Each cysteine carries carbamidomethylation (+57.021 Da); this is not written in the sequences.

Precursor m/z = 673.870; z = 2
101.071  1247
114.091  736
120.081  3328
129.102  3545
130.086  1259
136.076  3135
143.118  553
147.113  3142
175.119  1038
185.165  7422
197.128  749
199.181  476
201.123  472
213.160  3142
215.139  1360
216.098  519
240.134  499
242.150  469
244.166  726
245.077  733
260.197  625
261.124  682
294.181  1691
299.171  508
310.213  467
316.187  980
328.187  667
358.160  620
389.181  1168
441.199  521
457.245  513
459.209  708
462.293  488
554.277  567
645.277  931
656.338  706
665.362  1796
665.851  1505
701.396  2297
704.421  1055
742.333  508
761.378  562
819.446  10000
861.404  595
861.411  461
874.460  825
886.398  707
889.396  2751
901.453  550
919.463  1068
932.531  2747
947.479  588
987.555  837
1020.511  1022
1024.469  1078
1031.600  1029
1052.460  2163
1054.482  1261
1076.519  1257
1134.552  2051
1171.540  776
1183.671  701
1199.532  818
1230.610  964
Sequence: YPVLLQGPTSSGK
Reliability: highly likely, 90%
Calculated mass: 1345.7242 Da
Share of listed intensity explained: 20%
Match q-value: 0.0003
Peak labels: 147.113 [y1] | 761.378 [y8] | 874.460 [y9] | 987.555 [y10] | 1183.671 [y12] | 261.124 [b2] | 129.102 [y1-18] | 130.086 [y1-17] | 665.362 [precursor-17^2] | 101.071 [imm. Q] | 136.076 [imm. Y]

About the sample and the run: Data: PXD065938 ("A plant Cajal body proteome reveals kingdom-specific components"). The sample was sourced from Nicotiana benthamiana. Experimental condition: material: leaf nuclear fractions and isolated Cajal bodies; extract: fluorescence-activated sorted nuclei and particles, crosslink reversed; method: label-free, Orbitrap Exploris 480, top20 HCD; pooled peak list. For digestion, trypsin was used. The software merged each recognised isotope cluster into one peak at charge 1.